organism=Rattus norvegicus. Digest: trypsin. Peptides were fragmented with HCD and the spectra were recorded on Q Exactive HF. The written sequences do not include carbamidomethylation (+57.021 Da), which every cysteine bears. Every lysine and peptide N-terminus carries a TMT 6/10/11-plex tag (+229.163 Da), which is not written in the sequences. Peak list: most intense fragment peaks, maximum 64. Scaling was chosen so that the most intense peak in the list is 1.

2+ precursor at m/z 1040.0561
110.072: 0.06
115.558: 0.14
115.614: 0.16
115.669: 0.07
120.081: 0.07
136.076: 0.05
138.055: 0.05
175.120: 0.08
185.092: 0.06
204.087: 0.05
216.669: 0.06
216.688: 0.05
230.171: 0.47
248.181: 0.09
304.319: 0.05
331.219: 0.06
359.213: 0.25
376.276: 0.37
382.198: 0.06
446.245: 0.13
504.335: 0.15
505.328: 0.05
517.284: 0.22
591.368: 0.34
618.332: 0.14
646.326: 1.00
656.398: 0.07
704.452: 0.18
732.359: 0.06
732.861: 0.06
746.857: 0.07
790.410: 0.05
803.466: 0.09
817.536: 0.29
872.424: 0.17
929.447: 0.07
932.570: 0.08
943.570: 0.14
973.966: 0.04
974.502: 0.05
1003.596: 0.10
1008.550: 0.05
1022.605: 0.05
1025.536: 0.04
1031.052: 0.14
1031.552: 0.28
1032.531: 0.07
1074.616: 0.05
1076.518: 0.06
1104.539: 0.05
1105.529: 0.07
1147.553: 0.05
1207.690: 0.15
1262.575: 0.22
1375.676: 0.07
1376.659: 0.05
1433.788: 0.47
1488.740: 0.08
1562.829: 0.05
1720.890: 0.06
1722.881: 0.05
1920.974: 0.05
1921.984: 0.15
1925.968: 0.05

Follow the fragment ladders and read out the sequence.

Since the precursor at m/z 1040.0561 has charge 2+, its neutral mass is 2078.098 Da.

y-ion series, C-terminus onward, starting at 19.018 (water plus a proton):
y1 376.276: +357.258 = K(+229.16)
y2 504.335: +128.059 = Q
y3 591.368: +87.033 = S
y4 704.452: +113.084 = L/I
y5 817.536: +113.084 = L/I
y6 932.570: +115.034 = D
y7 1003.596: +71.026 = A
y9 1207.690: +204.094 = a gap that could be F + G
y11 1433.788: +226.098 = a gap that could be E + P
y12 1562.829: +129.041 = E
y14 1720.890: +158.061 = a gap that could be A + S, or G + T
Intact peptide (MH+) less the final y ion: 358.21 = E with the terminal +229.16

b ladder (N-terminus first), start = proton (1.007):
b1 359.213: +358.206 = E with the terminal +229.16
b2 446.245: +87.032 = S
b3 517.284: +71.039 = A
b4 646.326: +129.042 = E
b6 872.424: +226.098 = a gap that could be E + P
b7 929.447: +57.023 = G
b8 1076.518: +147.071 = F
b9 1147.553: +71.035 = A
b10 1262.575: +115.022 = D
b11 1375.676: +113.101 = L/I

Result: ESAE<226.098>GFADLLSQK, incomplete where a mass is shown. Each L may be isoleucine.

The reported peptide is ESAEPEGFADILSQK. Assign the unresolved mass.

226.098: PE, 226.095 by calculation
Its calculated mass is 2078.094 Da, and the precursor gives 2078.098.

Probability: 0.99
Annotated peaks:
376.276: y1
504.335: y2
591.368: y3
704.452: y4
817.536: y5
932.570: y6
1003.596: y7
1207.690: y9
1433.788: y11
1562.829: y12
1720.890: y14
359.213: b1
446.245: b2
517.284: b3
646.326: b4
872.424: b6
929.447: b7
1076.518: b8
1147.553: b9
1262.575: b10
1375.676: b11
1488.740: b12
331.219: a1
618.332: a4
1031.052: prec-H2O++
1031.552: prec-NH3++
120.081: immonium F
230.171: intact tag